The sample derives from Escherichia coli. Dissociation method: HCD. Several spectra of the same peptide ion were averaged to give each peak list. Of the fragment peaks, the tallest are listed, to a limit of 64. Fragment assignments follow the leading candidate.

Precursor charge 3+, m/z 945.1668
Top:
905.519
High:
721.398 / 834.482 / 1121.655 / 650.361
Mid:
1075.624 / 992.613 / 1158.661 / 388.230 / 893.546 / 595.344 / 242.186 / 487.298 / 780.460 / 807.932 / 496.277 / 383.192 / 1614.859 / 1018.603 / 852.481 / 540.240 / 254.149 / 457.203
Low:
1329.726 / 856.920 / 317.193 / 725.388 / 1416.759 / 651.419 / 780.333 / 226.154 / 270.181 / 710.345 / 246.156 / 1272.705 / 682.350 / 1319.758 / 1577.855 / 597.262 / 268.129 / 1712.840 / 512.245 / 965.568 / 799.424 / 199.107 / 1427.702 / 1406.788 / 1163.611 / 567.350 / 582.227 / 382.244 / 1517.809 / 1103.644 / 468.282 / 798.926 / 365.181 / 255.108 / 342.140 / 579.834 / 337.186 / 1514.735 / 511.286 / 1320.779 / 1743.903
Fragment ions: y2 +AR 246.156 | y3 +A 317.193 | y4 +A 388.230 | y5 +V 487.298 | y6 +Y 650.361 | y7 +A 721.398 | y8 +L 834.482 | y9 +A 905.519 | y10 +I 1018.603 | y11 +G 1075.624 | y14 +GNT[Phospho] 1427.702 | y15 +S 1514.735 | y17 +PT 1712.840 | y17 2+ 856.920 | b3 +GVL 270.181 | b7 651.419 | b8 +E 780.460 | b9 +L 893.546 | b10 +V 992.613 | b11 +E 1121.655 | b13 +PT 1319.758 | b14 +S 1406.788 | b16 +GN 1577.855 | y12-H3PO4 1158.661 | y12-H3PO4 2+ 579.834 | y13-H3PO4 1272.705 | y14-H3PO4 1329.726 | y15-H3PO4 1416.759 | y16-H3PO4 1517.809 | y17-H3PO4 1614.859 | y17-H3PO4 2+ 807.932 | y18-H3PO4 1743.903 | b11-H2O 1103.644 | a3 242.186 | int PT 199.107 | int KP 226.154 | int PGV 254.149 | int KPGV 382.244 | int PGVE 383.192 | int PTSGN 457.203 | int PGVEL 496.277 | int PGVELV 595.344 | b13 M+1 1320.779
Best hit: GVLKPGVELVEPTSGNT[Phospho]GIALAYVAAAR
Estimated confidence: 0.99
Modifications: phosphorylation on T17; Molecular formula: C123H206N33O41P; Bonds covered: 19 of 27; Species: Escherichia coli